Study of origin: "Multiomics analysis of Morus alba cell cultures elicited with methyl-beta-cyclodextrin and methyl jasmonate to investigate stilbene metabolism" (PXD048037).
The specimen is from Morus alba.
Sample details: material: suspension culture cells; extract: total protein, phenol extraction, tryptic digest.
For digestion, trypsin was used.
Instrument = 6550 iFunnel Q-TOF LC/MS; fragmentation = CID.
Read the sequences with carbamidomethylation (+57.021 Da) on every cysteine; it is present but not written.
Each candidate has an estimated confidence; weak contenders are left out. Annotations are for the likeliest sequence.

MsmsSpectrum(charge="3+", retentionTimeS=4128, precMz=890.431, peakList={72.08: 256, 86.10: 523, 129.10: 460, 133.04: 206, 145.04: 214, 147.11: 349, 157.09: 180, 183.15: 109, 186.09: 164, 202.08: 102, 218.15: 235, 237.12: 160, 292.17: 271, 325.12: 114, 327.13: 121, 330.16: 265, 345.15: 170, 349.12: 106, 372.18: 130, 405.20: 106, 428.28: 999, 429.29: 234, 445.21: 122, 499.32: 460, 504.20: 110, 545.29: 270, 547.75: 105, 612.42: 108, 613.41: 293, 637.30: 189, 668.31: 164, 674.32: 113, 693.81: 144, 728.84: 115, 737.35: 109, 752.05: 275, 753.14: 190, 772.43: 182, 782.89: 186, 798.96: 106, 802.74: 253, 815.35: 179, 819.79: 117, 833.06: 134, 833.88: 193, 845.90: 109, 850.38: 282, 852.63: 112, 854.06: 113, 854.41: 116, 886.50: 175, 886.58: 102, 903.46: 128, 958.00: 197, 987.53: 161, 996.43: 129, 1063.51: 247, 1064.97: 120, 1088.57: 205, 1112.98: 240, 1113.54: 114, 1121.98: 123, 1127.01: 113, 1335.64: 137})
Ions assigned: y1 +K at 147.11, y2 +A at 218.15, y4 +PL at 428.28, y5 +A at 499.32, y6 +L at 612.42, y7 +C at 772.43, y8 +N at 886.50, y9 +T at 987.53, y10 +T at 1088.57, y12 +SC at 1335.64, y12²⁺ at 668.31, b7 at 850.38, y1-H2O at 129.10, b20-NH3²⁺ at 1112.98, internal SCT at 349.12, internal VSNA at 372.18, V immonium at 72.08, L/I immonium at 86.10
Top hit: TYKPNMDIVSNASCTTNCLAPLAK
Match probability: 90%
PTMs: only the fixed ones; Formula: C112H185N31O38S3; Explained intensity: 41%; Bonds covered: 11 of 23; From protein: Glyceraldehyde-3-phosphate dehydrogenase (L484_023933, W9R0D7); Location: 240-263; Observed mass: 2668.271 Da